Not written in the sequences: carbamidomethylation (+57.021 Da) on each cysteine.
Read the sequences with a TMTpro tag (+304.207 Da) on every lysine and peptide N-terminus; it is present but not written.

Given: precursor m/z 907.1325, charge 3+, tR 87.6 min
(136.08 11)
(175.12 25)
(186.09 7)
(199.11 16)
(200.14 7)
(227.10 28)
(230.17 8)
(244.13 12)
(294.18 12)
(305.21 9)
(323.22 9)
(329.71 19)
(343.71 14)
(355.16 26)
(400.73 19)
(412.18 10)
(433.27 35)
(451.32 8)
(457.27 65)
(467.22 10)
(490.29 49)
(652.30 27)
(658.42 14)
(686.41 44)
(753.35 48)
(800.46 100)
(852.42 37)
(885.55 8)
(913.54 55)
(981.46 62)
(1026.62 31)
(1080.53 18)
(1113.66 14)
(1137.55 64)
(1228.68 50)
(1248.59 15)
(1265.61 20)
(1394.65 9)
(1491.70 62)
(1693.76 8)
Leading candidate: QGPVNLLSDPEQGVEVTGQYER (0.99)
Calculated mass: 2718.3785 Da | Bonds covered: 18 of 21 | Neutral mass: 2718.376 Da
Peak assignments: b5+ 800.46 | y10+ 1137.55 | y8+ 981.46 | y13+ 1491.70 | b6+ 913.54 | b9+ 1228.68 | b2+ 490.29 | y6+ 753.35 | b4+ 686.41 | y7+ 852.42 | b1+ 433.27 | b7+ 1026.62 | PE internal 227.10 | y5+ 652.30 | PEQ internal 355.16 | y1+ 175.12 | y11+ 1265.61 | y9+ 1080.53 | PE-CO internal 199.11 | y11-NH3+ 1248.59 | a4+ 658.42 | b8+ 1113.66 | immonium Y 136.08 | PEQG internal 412.18 | y3+ 467.22 | intact tag 305.21 | y12+ 1394.65 | a6+ 885.55 | y15+ 1693.76 | QG internal 186.09

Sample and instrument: In terms of species, the sample is from Homo sapiens. The peptides result from digestion with trypsin. MS/MS on Orbitrap Exploris 480, fragmentation by HCD.